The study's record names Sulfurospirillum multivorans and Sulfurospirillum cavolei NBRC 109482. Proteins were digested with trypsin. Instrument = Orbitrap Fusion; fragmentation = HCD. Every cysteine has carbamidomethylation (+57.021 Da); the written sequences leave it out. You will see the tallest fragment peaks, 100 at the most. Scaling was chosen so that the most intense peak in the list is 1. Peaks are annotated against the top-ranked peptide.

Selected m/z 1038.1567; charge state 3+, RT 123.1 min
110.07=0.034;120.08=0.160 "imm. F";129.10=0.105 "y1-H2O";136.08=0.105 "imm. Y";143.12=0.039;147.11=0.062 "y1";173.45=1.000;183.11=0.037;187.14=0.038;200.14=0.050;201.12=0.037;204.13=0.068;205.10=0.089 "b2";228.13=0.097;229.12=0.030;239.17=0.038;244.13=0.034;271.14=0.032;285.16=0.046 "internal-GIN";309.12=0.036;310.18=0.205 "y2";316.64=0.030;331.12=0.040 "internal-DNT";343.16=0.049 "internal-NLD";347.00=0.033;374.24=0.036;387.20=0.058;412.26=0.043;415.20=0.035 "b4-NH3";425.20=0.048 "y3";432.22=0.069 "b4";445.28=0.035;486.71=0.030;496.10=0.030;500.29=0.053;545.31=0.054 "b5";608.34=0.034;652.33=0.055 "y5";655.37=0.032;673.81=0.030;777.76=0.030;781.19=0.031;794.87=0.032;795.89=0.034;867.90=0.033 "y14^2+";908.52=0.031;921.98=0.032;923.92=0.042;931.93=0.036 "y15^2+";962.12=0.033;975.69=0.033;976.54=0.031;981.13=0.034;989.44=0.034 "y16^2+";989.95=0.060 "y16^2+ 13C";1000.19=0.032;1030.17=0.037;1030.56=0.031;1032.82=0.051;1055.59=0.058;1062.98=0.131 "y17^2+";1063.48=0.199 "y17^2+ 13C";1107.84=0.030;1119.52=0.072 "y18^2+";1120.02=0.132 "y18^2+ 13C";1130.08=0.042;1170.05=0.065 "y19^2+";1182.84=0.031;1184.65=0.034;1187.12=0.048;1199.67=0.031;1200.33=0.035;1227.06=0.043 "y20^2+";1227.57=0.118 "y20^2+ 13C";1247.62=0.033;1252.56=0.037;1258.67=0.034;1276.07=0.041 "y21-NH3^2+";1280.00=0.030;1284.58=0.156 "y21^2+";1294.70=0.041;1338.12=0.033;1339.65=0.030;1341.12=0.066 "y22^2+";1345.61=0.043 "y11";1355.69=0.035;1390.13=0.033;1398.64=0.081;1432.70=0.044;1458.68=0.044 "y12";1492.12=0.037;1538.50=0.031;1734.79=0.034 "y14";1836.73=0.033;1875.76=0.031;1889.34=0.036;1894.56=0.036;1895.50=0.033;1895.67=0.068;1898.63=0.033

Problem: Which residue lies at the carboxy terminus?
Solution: It is lysine (K).

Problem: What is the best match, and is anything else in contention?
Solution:
#1 FGINLDNTIFDQFELGYDRSDNIDYK: 0.99